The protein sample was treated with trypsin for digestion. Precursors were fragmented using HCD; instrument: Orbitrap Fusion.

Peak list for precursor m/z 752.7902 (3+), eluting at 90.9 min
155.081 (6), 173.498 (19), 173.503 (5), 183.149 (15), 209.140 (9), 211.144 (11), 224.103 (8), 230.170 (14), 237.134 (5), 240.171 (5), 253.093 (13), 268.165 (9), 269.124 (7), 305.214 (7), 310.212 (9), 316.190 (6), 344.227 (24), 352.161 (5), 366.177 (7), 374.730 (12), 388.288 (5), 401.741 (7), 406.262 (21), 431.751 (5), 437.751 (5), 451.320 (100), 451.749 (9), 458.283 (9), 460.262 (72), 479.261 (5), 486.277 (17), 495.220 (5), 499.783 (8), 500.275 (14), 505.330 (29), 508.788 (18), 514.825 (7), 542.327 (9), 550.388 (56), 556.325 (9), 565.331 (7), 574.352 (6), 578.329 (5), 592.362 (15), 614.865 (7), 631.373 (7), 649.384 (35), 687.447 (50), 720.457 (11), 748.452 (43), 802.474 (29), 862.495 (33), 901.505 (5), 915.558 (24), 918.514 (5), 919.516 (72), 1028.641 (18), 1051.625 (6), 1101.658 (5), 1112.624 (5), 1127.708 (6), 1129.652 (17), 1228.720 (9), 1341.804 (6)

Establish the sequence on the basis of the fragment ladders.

Given a precursor m/z of 752.7902 and a charge of 3+, the neutral mass equals 2255.349 Da.

With water plus a proton (19.018) as the starting point, the y ladder from the C-terminus reads:
y1 451.320: +432.302 = K(+304.21)
y2 550.388: +99.068 = V
y3 687.447: +137.059 = H
y4 802.474: +115.027 = D
y5 915.558: +113.084 = L/I
y6 1028.641: +113.083 = L/I
y7 1127.708: +99.067 = V
MH+ - last y ion: 1128.65 = a gap, left open

b ions, from the N-terminus, starting at a proton (1.007):
b1 406.262: +405.255 = T with the terminal +304.21
b2 505.330: +99.068 = V
b3 592.362: +87.032 = S
b4 649.384: +57.022 = G
b5 748.452: +99.068 = V
b6 862.495: +114.043 = N
b7 919.516: +57.021 = G
b9 1129.652: +210.136 = a gap consistent with L/I + P
b10 1228.720: +99.068 = V
b11 1341.804: +113.084 = L/I

The steps fix (tmtpro)-TVSGVNG{210.136}VLLDHVK(tmtpro), where a mass stands for residues that they leave open. Read L as L or I.

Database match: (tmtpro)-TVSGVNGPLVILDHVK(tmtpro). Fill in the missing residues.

Gap 210.136 -> PL (210.137)
The whole peptide comes to 2255.350 Da, against 2255.349 measured.

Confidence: high
Ion assignments: 451.320 y1, 919.516 b7, 550.388 y2, 687.447 y3, 748.452 b5, 649.384 b4, 862.495 b6, 505.330 b2, 802.474 y4, 915.558 y5, 344.227 y3++, 406.262 b1, 1028.641 y6, 1129.652 b9, 183.149 internal PL-CO, 592.362 b3, 253.093 internal DH, 720.457 a5, 211.144 internal PL, 458.283 y5++, 1228.720 b10, 209.140 internal HV-CO, 268.165 internal GPL, 310.212 internal PLV, 269.124 internal NGP, 631.373 b4-H2O, 305.214 whole tag, 366.177 internal LDH, 514.825 y6++, 401.741 y4++, 1127.708 y7, 574.352 b3-H2O, 1341.804 b11, 155.081 internal GP, 1101.658 a9, 479.261 internal ILDH, 901.505 b7-H2O, 352.161 internal DHV, 237.134 internal HV, 1112.624 b9-NH3